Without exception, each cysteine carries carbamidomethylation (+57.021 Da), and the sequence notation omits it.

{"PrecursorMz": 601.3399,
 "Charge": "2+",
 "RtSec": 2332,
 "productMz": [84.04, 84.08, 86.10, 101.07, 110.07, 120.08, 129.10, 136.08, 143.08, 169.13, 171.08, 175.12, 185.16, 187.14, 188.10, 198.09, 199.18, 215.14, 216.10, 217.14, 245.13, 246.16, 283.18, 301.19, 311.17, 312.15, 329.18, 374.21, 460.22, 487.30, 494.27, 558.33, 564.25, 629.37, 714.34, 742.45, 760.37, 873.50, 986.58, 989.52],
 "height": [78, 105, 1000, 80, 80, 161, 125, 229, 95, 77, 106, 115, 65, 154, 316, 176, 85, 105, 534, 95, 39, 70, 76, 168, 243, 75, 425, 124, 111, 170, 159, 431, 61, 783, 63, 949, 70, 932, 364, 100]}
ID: NTLMLAALQAR, high, 99%
Modifications: none
Share of listed intensity explained: 83%
Backbone bonds with an ion: 9 of 10
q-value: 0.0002
Precursor neutral mass: 1200.665 Da
Order taken from the database: N1-T2
Matched peaks: 86.10 immonium L/I, 742.45 y7+, 873.50 y8+, 629.37 y6+, 216.10 b2+, 558.33 y5+, 329.18 b3+, 986.58 y9+, 188.10 a2+, 311.17 b3-H2O+, 198.09 b2-H2O+, 487.30 y4+, 301.19 a3+, 187.14 internal TL-CO, 374.21 y3+, 175.12 y1+, 460.22 b4+, 215.14 internal TL, 143.08 internal AA, 217.14 internal LM-CO, 101.07 immonium Q, 84.04 immonium Q-NH3, 312.15 b3-NH3+, 246.16 y2+, 245.13 internal LM

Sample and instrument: Comparative proteomics of salivary glands from two phytophagous stink bugs, the invasive brown marmorated stink bug and the native southern green stink bug, to characterise salivary proteins potentially involved in plant-insect interactions. Salivary glands were dissected from mature females of each species and analysed by LC-MS/MS. Recorded for this sample: material: salivary glands (mature females); extract: soluble protein, trypsin digest. Digestion: trypsin. Run on Q Exactive Plus.